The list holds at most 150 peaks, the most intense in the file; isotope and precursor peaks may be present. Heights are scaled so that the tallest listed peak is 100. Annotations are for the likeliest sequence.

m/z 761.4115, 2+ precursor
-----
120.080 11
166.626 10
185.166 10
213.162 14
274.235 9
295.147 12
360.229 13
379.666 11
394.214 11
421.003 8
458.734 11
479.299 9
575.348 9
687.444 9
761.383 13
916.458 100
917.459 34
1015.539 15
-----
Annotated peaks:
120.080: immonium F
185.166: a2
213.162: b2
295.147: int FF
360.229: b3
394.214: int VFF
458.734: y9^2
916.458: y9
917.459: y9 isotope
1015.539: y10
Sequences that fit:
1. LVFFVPPSAVSAC(cam)K - 90%
Matched intensity: 74%
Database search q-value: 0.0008
Protein match: ATP phosphoribosyltransferase (AO090009000214, Q2UUR0)
Organism: Aspergillus oryzae

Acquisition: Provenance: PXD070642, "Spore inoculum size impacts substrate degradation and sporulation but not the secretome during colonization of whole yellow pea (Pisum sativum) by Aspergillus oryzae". The study covers Lathyrus oleraceus and Aspergillus oryzae RIB40. Sample details: material: aqueous extract of colonized pea; time: 7 days; medium: whole yellow pea (solid-state fermentation). Proteins were digested with trypsin. Data were collected on Orbitrap Exploris 480.